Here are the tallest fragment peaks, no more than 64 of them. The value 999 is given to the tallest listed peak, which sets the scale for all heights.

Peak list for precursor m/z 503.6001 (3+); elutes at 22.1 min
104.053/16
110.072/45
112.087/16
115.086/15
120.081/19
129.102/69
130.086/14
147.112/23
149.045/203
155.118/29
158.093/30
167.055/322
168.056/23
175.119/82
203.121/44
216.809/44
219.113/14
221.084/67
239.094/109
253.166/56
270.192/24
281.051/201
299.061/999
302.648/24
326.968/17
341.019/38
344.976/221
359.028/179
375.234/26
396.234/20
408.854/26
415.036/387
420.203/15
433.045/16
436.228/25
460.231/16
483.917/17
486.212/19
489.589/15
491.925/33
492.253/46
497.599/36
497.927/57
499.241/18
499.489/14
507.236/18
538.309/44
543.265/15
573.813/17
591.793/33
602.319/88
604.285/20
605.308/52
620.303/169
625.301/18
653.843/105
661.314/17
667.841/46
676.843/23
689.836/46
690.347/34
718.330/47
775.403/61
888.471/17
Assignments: y1 +R 175.12, y4 +GGM 420.20, y5 +S 507.24, y6 +P 604.29, y6++ 302.65, y7 +G 661.31, y8 +G 718.33, y12++ 543.27, y13++ +P 591.79, y14++ +G 620.30, b2 +LR 270.19, b6 538.31, b8++ +PR 396.23, b13++ 573.81, b14++ +G 602.32, b15++ +M 667.84, y1-NH3 158.09, y15-NH3++ 689.84, b2-NH3 253.17, b10-NH3 888.47, precursor-H2O+++ 497.60, precursor-NH3+++ 497.93, imm(M) 104.05, imm(R-NH3) 112.09
Proposed peptide: LRGPGGPRGGPSGGMR
Confidence: 99%
Mods: none
Elemental formula: C61H105N25O18S
Monoisotopic mass: 1507.7790 Da
Matched intensity: 21%
Cleavages seen: 12 of 15
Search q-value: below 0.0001
Protein: Ras GTPase-activating protein-binding protein 1 (G3bp1, P97855)
Observed mass: 1507.778 Da
Stretches of unproven order: L1-R2, P7-R8

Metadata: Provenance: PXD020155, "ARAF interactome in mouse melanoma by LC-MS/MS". The analysed material came from Mus musculus. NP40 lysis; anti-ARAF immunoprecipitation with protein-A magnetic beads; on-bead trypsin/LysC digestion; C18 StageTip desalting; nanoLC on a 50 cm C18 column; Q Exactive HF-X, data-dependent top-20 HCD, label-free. The sample: strain: NRAS-mutated mouse melanoma cells; material: cultured melanoma cells; medium: HAM F-12 with 10% fetal bovine serum; extract: anti-ARAF immunoprecipitation, on-bead tryptic digest. Digestion was done with trypsin. Instrument used: Q Exactive HF-X. Fragmentation used: HCD.